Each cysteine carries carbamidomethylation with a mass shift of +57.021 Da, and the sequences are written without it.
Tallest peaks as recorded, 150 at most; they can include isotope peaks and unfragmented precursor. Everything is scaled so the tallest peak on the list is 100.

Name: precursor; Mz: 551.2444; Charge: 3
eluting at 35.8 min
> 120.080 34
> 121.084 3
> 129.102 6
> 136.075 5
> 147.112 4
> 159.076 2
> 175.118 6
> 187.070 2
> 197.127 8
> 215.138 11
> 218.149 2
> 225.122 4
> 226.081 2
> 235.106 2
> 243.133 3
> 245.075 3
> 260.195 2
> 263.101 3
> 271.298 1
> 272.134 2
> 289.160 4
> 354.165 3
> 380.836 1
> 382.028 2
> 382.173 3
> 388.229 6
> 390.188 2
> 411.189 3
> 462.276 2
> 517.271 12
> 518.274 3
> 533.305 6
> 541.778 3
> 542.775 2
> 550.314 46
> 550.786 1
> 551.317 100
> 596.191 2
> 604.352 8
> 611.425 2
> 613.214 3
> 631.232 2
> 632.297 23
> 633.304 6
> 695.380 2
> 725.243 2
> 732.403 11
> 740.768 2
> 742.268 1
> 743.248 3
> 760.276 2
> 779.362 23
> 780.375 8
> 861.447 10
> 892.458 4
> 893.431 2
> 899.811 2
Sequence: ENSANDELFDEVNR
Conf.: 0.99
Mods: none | Molecular formula: C67H102N20O29 | Explained intensity: 40% | Cleavages seen: 8 of 13 | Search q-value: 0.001 | Protein match: Laminin-like protein lam-2 (lam-2, Q18823) | Protein positions: 1324-1337 | Protein's organism: Caenorhabditis elegans
Peak labels: 120.080 is imm. F, 121.084 is imm. F isotope, 159.076 is SA internal, 175.118 is y1, 215.138 is EL-CO internal, 225.122 is EL-H2O internal, 226.081 is b2-H2O, 235.106 is FD-CO internal, 243.133 is EL internal, 245.075 is DE internal, 263.101 is FD internal, 272.134 is y2-NH3, 289.160 is y2, 388.229 is y3, 390.188 is y6^2, 517.271 is y4, 518.274 is y4 isotope, 613.214 is b6-H2O, 631.232 is b6, 632.297 is y5, 633.304 is y5 isotope, 742.268 is b7-H2O, 743.248 is b7-NH3, 760.276 is b7, 779.362 is y6, 892.458 is y7

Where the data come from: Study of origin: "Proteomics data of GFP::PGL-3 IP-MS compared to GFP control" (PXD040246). Origin (species): Caenorhabditis elegans. Experimental condition: material: embryos; treatment: heat stress (26 °C); extract: GFP-Trap immunoprecipitation. Cleavage enzyme: trypsin. How were the spectra acquired? On Orbitrap Exploris 480, using HCD.